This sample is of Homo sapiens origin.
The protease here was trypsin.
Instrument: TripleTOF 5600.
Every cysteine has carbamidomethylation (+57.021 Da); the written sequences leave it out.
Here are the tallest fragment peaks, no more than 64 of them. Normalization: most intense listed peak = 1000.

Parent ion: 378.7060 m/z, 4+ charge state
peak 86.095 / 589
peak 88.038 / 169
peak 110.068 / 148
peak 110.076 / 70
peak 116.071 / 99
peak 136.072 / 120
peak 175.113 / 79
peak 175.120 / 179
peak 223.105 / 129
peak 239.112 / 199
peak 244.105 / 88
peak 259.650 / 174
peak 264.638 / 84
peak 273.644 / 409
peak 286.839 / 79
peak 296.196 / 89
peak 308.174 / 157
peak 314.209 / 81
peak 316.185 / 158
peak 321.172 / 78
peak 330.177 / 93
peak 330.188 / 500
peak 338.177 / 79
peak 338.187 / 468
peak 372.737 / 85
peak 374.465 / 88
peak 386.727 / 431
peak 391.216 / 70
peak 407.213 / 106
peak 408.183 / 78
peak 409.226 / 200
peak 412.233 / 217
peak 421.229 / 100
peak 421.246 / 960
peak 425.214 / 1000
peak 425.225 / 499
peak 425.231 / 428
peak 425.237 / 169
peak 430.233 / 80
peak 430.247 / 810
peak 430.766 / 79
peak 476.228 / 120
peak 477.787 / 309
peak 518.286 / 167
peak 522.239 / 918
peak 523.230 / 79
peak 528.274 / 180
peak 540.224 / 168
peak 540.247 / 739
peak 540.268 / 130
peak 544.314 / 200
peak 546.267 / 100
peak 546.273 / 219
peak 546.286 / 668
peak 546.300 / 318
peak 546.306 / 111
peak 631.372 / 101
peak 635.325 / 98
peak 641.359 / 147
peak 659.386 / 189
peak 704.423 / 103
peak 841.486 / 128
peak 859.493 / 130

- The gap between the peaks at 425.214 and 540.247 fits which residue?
  The gap is 115.033, which matches aspartate (D), residue mass 115.027.

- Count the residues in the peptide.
  Residue count: 13.

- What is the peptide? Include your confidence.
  {"HTLGHLLSLDSYR": 0.99}

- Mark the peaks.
  86.095 is immonium L/I, 110.068 is immonium H, 175.120 is y(1), 239.112 is b(2), 264.638 is b(5)-18(2+), 273.644 is b(5)(2+), 296.196 is LLS-18 internal, 308.174 is LGH internal, 314.209 is LLS internal, 330.188 is b(6)(2+), 338.187 is y(2), 386.727 is b(7)(2+), 391.216 is b(4)-18, 408.183 is y(3)-17, 409.226 is b(4), 421.246 is b(8)-18(2+), 425.214 is y(3), 425.237 is y(11)(3+), 430.247 is b(8)(2+), 477.787 is b(9)-18(2+), 518.286 is a(5), 522.239 is y(4)-18, 528.274 is b(5)-18, 540.247 is y(4), 546.273 is b(5), 635.325 is y(5)-18, 641.359 is b(6)-18, 859.493 is b(8)

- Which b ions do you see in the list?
  b2, b4, b5, b6, b7 and b8.

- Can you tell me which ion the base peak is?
  m/z 425.214 is y(3): the last 3 residues (SYR), charge 1+.

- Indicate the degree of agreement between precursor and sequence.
  The calculated value is m/z 378.7046, and the resulting error is +3.7 ppm.